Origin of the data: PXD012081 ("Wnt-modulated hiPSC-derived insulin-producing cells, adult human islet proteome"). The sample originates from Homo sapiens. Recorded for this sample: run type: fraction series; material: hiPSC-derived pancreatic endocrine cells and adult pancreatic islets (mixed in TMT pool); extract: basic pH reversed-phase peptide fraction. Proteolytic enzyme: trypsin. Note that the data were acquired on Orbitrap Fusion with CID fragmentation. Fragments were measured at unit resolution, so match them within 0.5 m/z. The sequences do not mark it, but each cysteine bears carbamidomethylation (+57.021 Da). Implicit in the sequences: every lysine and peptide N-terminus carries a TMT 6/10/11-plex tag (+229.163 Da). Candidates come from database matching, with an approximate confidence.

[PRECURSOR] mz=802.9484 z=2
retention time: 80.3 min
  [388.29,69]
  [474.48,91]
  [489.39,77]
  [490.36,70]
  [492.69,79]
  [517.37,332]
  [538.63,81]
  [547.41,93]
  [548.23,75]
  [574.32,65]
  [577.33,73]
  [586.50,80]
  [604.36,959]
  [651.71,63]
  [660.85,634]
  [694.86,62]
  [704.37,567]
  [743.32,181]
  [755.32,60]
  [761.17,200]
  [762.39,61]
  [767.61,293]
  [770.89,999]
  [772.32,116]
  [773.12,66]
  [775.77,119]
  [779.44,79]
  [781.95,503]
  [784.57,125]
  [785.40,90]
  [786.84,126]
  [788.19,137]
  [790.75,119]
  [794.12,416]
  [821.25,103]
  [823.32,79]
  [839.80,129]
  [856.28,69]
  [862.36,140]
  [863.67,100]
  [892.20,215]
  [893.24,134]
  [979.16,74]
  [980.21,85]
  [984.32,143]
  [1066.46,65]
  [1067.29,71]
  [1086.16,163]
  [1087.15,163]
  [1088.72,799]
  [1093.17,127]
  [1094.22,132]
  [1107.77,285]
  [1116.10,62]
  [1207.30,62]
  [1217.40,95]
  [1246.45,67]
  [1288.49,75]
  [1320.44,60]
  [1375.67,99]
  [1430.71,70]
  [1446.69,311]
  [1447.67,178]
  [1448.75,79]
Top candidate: SAEPELQYVALR (very high, 99%)
Modifications: only the fixed ones; Formula: C69[13C]4H118N17[15N]O22; Calculated mass: 1603.8773 Da; Matched intensity: 31%; Backbone bonds with an ion: 8 of 11; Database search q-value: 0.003; Protein's organism: Homo sapiens; Measured neutral mass: 1603.882 Da
Peak identities:
b2 388.29
a3 489.39
b3 517.37
y5-17 604.36
b5 743.32
precursor-18^2 794.12
b6 856.28
y7 862.36
b7 984.32
y9 1088.72
y10 1217.40
b9 1246.45
y11 1288.49
b11 1430.71